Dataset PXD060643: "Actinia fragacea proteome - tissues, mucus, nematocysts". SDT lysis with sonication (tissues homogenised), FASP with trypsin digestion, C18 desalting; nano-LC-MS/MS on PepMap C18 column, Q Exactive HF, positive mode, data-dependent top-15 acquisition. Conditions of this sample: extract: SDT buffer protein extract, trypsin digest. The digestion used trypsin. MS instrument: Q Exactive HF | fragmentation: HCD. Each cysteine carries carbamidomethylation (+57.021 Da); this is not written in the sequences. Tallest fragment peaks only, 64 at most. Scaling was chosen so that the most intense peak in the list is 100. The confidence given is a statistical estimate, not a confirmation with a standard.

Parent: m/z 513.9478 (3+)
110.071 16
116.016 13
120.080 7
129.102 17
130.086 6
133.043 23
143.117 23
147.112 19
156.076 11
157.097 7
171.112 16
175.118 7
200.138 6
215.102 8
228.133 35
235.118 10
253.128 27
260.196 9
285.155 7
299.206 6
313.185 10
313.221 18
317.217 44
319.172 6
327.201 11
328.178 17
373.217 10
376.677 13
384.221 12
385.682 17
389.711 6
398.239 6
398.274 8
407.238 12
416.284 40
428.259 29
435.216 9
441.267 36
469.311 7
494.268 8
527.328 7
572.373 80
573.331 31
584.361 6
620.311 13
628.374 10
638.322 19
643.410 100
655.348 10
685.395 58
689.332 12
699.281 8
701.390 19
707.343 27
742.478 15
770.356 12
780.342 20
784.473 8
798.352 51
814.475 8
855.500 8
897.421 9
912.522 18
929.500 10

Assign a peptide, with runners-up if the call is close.
VGIHSGSCVAGVVGLK (prob. 0.99)

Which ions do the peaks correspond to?
imm H: 110.071
a2: 129.102
y1-17: 130.086
imm C(cam): 133.043
int. GI-28: 143.117
y1: 147.112
b2: 157.097
int. GI: 171.112
int. VAG: 228.133
y2: 260.196
y3-18: 299.206
int. GVVG: 313.185
y3: 317.217
int. VAGV: 327.201
y4-18: 398.274
b4: 407.238
y4: 416.284
b5: 494.268
y6: 572.373
b7-18: 620.311
b7: 638.322
y7: 643.410
y8: 742.478
a8: 770.356
b8-18: 780.342
b8: 798.352
b9: 897.421

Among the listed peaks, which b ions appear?
b2, b4, b5, b7, b8 and b9.

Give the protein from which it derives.
Guanylate cyclase (LOC116296150, A0A6P8HXB2, Actinia tenebrosa), residues 964 to 979.

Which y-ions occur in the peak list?
y1, y2, y3, y4, y6, y7 and y8.